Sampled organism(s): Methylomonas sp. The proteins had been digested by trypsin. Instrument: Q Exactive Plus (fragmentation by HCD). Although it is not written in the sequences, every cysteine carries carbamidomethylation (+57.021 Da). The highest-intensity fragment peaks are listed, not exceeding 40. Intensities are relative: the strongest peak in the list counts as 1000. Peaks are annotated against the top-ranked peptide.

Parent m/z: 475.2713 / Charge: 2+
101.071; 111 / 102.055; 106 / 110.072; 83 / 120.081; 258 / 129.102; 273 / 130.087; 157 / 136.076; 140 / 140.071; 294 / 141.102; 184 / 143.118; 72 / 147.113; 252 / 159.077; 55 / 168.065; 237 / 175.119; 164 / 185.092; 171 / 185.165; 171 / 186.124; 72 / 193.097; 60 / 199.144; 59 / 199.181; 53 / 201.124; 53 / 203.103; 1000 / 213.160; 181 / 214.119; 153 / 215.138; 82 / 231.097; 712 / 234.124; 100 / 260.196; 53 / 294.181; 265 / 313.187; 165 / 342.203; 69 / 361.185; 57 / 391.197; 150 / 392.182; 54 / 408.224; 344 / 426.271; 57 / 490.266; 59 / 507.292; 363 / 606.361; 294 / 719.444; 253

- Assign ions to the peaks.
  147.113 [y1]; 294.181 [y2]; 408.224 [y3]; 507.292 [y4]; 606.361 [y5]; 719.444 [y6]; 231.097 [b2]; 129.102 [y1-H2O]; 130.087 [y1-NH3]; 391.197 [y3-NH3]; 490.266 [y4-NH3]; 203.103 [a2]; 185.165 [int(IV-CO)]; 186.124 [int(VN-CO)]; 199.144 [int(VV)]; 213.160 [int(IV)]; 214.119 [int(VN)]; 313.187 [int(VVN)]; 342.203 [int(EIV)]; 361.185 [int(VNF)]; 426.271 [int(IVVN)]; 102.055 [imm E]; 120.081 [imm F]

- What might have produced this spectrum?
  TEIVVNFK, probability 0.99